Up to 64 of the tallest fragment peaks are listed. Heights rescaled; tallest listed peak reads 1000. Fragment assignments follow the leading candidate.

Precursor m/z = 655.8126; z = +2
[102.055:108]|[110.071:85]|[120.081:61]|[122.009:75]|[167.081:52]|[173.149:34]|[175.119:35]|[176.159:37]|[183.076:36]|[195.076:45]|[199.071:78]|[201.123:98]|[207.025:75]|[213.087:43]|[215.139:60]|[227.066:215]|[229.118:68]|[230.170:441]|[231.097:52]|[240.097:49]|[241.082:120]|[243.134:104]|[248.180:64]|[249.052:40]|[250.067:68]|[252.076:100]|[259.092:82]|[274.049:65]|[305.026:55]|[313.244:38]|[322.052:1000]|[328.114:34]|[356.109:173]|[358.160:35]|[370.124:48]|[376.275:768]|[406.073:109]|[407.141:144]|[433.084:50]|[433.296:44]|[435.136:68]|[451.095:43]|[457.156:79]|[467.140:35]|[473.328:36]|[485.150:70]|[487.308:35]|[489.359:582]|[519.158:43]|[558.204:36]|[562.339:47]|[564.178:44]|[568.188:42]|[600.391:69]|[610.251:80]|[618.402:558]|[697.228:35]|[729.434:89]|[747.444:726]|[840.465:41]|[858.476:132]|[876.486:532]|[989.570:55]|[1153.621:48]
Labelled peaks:
ion	m/z
y1 +K[TMT6plex]	376.275
y2 +L	489.359
y3 +E	618.402
y4 +E	747.444
y5 +E	876.486
y6 +L	989.570
b2 +C[Methylthio]G	207.025
b3 +D	322.052
b4 +L	435.136
b5 +E	564.178
y3-H2O	600.391
y4-H2O	729.434
y5-H2O	858.476
a1	122.009
a4	407.141
int DL-CO	201.123
int LE-CO	215.139
int DL	229.118
int EE-CO	231.097
int EE-H2O	241.082
int LE	243.134
int EE	259.092
int DLE	358.160
Imm-E	102.055
cleaved tag	230.170
Ranked matches:
- C[Methylthio]GDLEEELK[TMT6plex] - high, 99%
Formula: C51[13C]4H92N11[15N]O20S2
Calculated monoisotopic mass: 1309.6097 Da
Precursor error: +0.7 ppm
Explained intensity: 72%
Bonds covered: 7 of 8
Order taken from the database: C1-G2

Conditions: Sample source (organism): Mus musculus. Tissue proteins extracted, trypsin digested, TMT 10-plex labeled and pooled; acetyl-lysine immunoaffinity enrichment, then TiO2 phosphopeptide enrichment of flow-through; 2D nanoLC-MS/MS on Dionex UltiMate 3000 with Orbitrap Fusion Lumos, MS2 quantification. Recorded for this sample: strain: C57BL/6J; material: quadriceps muscle; extract: TiO2 phosphopeptide enrichment (acetyl-lysine flow-through); sex: female; mixed groups: young, aged, aged + Corylin, pooled reference. Protein cleavage by trypsin. Instrument of acquisition: Orbitrap Fusion Lumos.